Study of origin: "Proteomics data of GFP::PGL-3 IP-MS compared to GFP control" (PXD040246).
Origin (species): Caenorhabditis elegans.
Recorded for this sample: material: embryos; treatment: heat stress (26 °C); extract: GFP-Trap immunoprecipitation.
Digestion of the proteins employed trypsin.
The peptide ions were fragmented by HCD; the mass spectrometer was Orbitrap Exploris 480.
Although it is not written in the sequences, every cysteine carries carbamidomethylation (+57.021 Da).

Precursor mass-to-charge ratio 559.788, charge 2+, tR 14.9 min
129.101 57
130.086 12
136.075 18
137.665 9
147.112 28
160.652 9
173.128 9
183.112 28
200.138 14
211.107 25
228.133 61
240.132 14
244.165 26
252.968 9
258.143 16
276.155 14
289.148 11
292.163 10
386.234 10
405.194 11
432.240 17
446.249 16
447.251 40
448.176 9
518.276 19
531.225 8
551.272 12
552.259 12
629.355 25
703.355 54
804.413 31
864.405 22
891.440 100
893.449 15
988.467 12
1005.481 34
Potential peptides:
  LNSTGQLEEK [confident]
Elemental formula: C46H79N13O19 | Calculated monoisotopic mass: 1117.5615 Da | Backbone bonds with an ion: 8 of 9 | Protein match: DZF domain-containing protein (zfr-1, E9RKC7) | Location: 261-270 | Taxon: Caenorhabditis elegans | Precursor neutral mass: 1117.561 Da
Fragment ions:
y1-H2O: 129.101
y1-NH3: 130.086
y1: 147.112
a2: 200.138
b2-NH3: 211.107
b2: 228.133
y2-H2O: 258.143
y2: 276.155
y3: 405.194
y4: 518.276
p-NH3++: 551.272
y6: 703.355
y7: 804.413
y8: 891.440
y9-NH3: 988.467
y9: 1005.481